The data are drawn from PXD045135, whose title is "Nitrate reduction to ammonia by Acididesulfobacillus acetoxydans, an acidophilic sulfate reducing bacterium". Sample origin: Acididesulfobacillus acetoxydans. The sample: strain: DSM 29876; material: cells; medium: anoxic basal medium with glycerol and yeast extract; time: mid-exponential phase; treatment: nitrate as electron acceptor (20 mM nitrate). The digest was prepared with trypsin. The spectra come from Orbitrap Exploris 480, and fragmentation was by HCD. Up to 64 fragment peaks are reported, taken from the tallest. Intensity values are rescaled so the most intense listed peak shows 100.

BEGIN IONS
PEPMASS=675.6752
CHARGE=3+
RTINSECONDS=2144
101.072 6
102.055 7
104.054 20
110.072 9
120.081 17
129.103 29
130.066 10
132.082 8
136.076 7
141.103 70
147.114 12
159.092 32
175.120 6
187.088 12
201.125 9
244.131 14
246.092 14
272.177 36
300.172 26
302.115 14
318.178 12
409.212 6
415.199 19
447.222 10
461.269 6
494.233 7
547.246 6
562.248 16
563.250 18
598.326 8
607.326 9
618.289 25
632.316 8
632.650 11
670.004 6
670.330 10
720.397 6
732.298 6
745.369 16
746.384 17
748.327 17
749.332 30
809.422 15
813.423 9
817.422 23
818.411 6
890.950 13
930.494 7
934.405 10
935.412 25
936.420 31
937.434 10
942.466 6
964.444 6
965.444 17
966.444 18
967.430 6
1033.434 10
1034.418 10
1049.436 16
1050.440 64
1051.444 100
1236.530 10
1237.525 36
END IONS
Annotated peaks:
129.103	y1-H2O
120.081	imm F
147.114	y1
813.423	y7
607.326	b6
110.072	imm H
598.326	y5
102.055	imm E
494.233	b5
720.397	b7
461.269	y4
670.004	p-NH3 3+
101.072	a2
942.466	y8
Candidate: GALDHLISEFESQHSNIK
Reliability: 90%
Modified residues: none
Elemental formula: C88H137N25O30
Theoretical neutral mass: 2023.9963 Da
Explained intensity: 13%
Bond coverage: 8 of 17
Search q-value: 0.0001
Protein match: Bacterial extracellular solute-binding protein (DEACI_4041, A0A8S0W5J7)
Location: 56-73
Species: Acididesulfobacillus acetoxydans
Observed mass: 2024.004 Da
Probably co-isolated: IWDWWDENGK (2+), giving b2 300.172, y3 318.178, b3 415.199, y4 447.222, y5 562.248, y6 748.327, y7 934.405, y8 1049.436